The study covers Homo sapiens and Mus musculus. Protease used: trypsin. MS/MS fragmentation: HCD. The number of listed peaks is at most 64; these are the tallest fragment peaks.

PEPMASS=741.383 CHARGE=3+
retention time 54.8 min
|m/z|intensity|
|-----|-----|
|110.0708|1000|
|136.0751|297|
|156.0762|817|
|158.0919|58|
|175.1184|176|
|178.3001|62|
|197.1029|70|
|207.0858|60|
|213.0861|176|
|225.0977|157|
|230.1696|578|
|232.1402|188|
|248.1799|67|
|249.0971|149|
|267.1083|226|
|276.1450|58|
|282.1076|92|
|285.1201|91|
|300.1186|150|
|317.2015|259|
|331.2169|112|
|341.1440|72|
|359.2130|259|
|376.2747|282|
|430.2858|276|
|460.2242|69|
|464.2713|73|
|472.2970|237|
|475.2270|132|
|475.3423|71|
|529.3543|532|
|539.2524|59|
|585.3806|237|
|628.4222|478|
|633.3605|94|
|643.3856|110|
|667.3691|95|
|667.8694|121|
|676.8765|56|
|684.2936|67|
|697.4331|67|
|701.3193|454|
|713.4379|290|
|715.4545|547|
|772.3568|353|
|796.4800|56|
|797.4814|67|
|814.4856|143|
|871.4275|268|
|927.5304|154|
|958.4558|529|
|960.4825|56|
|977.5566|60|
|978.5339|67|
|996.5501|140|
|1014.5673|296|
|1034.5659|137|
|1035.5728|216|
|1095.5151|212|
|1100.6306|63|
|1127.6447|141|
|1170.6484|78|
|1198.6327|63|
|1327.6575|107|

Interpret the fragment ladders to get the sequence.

The precursor is at m/z 741.383, its charge is 3+, and its neutral mass is 2221.127 Da.

y ladder, read from the C-terminal end, beginning with water plus a proton (19.018):
y1 175.1184: +156.1006 = R
y2 232.1402: +57.0218 = G
y4 475.2270: +243.0868 = a gap that may be D + Q, or E + N, or G + W (this step gives no order)
y6 701.3193: +226.0923 = a gap that may be E + P (this step gives no order)
y7 772.3568: +71.0375 = A
y8 871.4275: +99.0707 = V
y9 958.4558: +87.0283 = S
y10 1095.5151: +137.0593 = H
From the last y ion to the intact peptide (MH+): 1126.62 = a gap that this step does not resolve

b ladder, read from the N-terminal end, beginning with a proton (1.007):
b1 317.2015: +316.1942 = S with the terminal +229.16
b2 430.2858: +113.0843 = L/I
b3 529.3543: +99.0685 = V
b4 628.4222: +99.0679 = V
b5 715.4545: +87.0323 = S
b7 927.5304: +212.0759 = a gap that may be D + P (this step gives no order)
b8 1014.5673: +87.0369 = S
b9 1127.6447: +113.0774 = L/I

Sequence with mass gaps: [TMT6plex]-SLVVS[212.0759 Da]SLHSVA[226.0923 Da][243.0868 Da]GR. Each L may be isoleucine.

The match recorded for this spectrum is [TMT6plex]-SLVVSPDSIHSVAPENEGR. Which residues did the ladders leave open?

212.0759 Da is PD, whose residues add up to 212.080.
226.0923 Da is PE, whose residues add up to 226.095.
243.0868 Da is NE, whose residues add up to 243.086.
Whole peptide: calculated 2221.154 Da, measured 2221.127.

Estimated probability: 0.90
Interpreted peaks: y1 175.1184, y2 232.1402, y4 475.2270, y6 701.3193, y7 772.3568, y8 871.4275, y9 958.4558, y10 1095.5151, b1 317.2015, b2 430.2858, b3 529.3543, b4 628.4222, b5 715.4545, b7 927.5304, b8 1014.5673, b9 1127.6447, y1-NH3 158.0919, y6-NH3 684.2936, y10-H2O 2+ 539.2524, b8-H2O 996.5501, b11-H2O 2+ 667.3691, int(HS-CO) 197.1029, int(HS-H2O) 207.0858, int(PD) 213.0861, int(HS) 225.0977, int(SPD-H2O) 282.1076, int(SPD) 300.1186, int(PEN) 341.1440, immonium H 110.0708, whole tag 230.1696, b11-H2O 2+ M+1 667.8694